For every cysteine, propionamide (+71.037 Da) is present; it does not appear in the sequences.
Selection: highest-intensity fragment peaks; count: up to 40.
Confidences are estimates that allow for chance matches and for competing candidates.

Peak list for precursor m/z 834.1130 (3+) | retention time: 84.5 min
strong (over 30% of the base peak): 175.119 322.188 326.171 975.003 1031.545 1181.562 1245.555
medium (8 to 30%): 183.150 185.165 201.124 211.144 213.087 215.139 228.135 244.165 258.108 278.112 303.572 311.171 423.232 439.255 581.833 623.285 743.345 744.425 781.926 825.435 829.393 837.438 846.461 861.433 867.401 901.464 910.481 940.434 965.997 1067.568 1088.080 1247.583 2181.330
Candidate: DPLLLEEQLTADEILIRDTFR, firm, 99%
Formula: C111H182N28O37; Bonds covered: 10 of 20; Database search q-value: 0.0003; Organism: Bos taurus; Order not fixed by the main ion series: D1-P2, E7-Q8, L9-D12, E13-D18
Peak assignments: [(175.119, "y1"), (183.150, "int(PL-CO)"), (211.144, "int(PL)"), (213.087, "b2"), (215.139, "int(LT)"), (258.108, "int(EQ)"), (322.188, "y2"), (326.171, "b3"), (423.232, "y3"), (439.255, "b4"), (581.833, "y9++"), (781.926, "y13++"), (910.481, "y15++"), (965.997, "y16-H2O++"), (975.003, "y16++"), (1031.545, "y17++"), (1088.080, "y18++")]

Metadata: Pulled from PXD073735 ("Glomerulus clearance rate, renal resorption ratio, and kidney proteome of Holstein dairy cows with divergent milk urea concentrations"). Sampled organism(s): Bos taurus. Sample details: strain: German Holstein; material: kidney cortex and medulla; medium: total mixed ration, 15% crude protein. Enzyme: trypsin. Run on Q Exactive HF.